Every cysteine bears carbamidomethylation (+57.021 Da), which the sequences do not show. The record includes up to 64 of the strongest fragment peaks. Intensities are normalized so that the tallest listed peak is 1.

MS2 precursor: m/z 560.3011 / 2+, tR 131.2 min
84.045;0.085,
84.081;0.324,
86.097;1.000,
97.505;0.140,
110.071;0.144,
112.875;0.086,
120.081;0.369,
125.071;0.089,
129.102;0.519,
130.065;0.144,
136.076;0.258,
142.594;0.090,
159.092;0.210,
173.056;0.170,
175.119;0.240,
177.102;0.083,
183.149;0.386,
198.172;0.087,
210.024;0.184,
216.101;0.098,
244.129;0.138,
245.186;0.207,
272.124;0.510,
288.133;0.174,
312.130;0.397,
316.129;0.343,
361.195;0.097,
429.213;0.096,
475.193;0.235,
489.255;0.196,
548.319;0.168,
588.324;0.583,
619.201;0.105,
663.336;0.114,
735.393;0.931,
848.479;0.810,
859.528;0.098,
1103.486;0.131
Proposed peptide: DGVLFVQWR
Estimated confidence: secure
Modifications: none
Elemental formula: C53H78N14O13
Bonds covered: 7 of 8
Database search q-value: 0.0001
Observed mass: 1118.588 Da
Order not shown by the fragments: D1-G2
Identified fragments: y1 = 175.119; y2 = 361.195; y3 = 489.255; y4 = 588.324; y5 = 735.393; y6 = 848.479; b2 = 173.056; b3 = 272.124; a3 = 244.129; immonium Q-NH3 = 84.045; immonium L/I = 86.097; immonium F = 120.081; immonium W = 159.092

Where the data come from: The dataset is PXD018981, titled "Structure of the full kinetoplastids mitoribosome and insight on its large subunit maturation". Species listed for the study: Leishmania tarentolae and Trypanosoma cruzi cruzi. Enzyme: trypsin. Instrument: Q Exactive.